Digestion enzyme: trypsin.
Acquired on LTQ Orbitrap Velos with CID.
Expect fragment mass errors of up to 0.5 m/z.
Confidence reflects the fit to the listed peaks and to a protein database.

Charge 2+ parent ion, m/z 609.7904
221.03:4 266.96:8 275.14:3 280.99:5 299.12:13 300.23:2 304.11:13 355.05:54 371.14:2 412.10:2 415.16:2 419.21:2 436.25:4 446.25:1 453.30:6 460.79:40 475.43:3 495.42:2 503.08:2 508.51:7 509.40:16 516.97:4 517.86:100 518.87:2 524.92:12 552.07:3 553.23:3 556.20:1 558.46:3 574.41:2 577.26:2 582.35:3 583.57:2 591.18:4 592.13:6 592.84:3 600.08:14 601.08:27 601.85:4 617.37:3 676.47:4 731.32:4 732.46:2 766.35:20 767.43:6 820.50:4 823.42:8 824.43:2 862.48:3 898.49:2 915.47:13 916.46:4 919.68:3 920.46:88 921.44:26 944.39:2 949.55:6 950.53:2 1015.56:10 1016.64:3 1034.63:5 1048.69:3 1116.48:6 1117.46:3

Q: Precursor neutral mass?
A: M = (m/z − 1.00728) × 2 = 1217.566 Da.

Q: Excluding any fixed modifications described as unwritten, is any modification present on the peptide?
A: No reportable modification.

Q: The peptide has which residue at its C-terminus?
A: R, that is, arginine.

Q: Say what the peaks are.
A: 517.86 -> y9++, 920.46 -> y8, 460.79 -> y8++, 601.08 -> parent-H2O++, 921.44 -> y8 isotope, 766.35 -> y6, 304.11 -> y2, 915.47 -> b9, 299.12 -> b3, 823.42 -> y7, 453.30 -> b5, 767.43 -> y6 isotope, 1034.63 -> y9, 916.46 -> b9 isotope, 436.25 -> b5-NH3, 582.35 -> y4, 824.43 -> y7 isotope, 419.21 -> y3

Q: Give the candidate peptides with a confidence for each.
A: LANPGPSYDER (almost certain)

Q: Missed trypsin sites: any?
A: None.

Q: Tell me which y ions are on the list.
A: y2, y3, y4, y6, y7, y8 and y9.

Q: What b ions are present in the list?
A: b3, b5 and b9.

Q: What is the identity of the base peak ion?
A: Peak at m/z 517.86, assigned y9++: the last 9 residues (NPGPSYDER), charge 2+.